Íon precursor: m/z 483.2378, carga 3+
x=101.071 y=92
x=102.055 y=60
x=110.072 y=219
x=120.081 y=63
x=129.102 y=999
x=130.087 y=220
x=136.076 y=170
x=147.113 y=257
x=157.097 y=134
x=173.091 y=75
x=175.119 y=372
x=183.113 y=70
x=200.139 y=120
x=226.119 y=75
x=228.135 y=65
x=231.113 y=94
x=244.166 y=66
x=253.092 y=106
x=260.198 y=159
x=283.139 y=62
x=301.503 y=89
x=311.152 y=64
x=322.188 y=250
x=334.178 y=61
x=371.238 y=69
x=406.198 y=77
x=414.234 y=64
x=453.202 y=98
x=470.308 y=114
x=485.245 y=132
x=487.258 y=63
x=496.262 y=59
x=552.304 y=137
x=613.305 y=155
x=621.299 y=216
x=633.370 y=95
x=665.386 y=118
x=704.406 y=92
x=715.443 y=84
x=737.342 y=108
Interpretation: VRNDQVDPSDFR
P(correct): 0.90
PTMs: none | Molecular formula: C60H94N20O22 | Monoisotopic mass: 1446.6852 Da | Error: +4.4 ppm | Cleavages seen: 5 of 11 | Stretches of unproven order: V1-D4, V6-D7, P8-D10
Assigned peaks:
101.071: imm Q
120.081: b2-NH3^2
175.119: y1
311.152: y5^2
322.188: y2
485.245: b4
613.305: b5
621.299: y5

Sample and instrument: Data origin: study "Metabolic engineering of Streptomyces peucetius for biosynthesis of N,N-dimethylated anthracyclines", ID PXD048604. The sample analysed here came from Streptomyces peucetius subsp. caesius. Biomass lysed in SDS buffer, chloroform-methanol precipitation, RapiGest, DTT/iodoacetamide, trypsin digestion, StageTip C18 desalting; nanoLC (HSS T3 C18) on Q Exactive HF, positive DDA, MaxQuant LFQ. Protease used: trypsin. MS/MS on Q Exactive HF, fragmentation by HCD.